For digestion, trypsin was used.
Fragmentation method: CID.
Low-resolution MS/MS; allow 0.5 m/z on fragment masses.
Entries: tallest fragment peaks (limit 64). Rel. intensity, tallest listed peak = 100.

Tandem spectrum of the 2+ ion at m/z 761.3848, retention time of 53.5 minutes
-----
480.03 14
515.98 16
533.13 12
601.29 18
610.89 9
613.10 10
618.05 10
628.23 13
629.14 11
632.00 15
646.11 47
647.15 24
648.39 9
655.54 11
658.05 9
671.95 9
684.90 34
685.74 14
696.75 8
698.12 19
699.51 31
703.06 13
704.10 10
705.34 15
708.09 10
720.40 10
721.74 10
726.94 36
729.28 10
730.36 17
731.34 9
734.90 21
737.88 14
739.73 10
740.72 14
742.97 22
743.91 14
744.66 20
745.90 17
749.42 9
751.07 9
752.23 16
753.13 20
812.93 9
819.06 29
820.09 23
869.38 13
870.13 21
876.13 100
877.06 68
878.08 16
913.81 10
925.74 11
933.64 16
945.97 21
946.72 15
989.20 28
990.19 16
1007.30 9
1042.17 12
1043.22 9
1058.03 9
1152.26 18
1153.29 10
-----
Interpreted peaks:
- 480.03: y4
- 819.06: y7
- 876.13: y8
- 989.20: y9
- 1152.26: y10
- 533.13: b5
- 646.11: b6
- 703.06: b7
- 515.98: b5-NH3
- 752.23: prec-H2O++
- 647.15: b6 isotope
- 877.06: y8 isotope
- 990.19: y9 isotope
- 1153.29: y10 isotope
First choice: AGLQYLGPELDAM(+15.99)K
Match confidence: probable, 90%
Modifications: oxidation on M13
Calculated mass: 1520.7545 Da
Mass error: +0.4 ppm
Share of listed intensity explained: 36%
Neutral mass: 1520.755 Da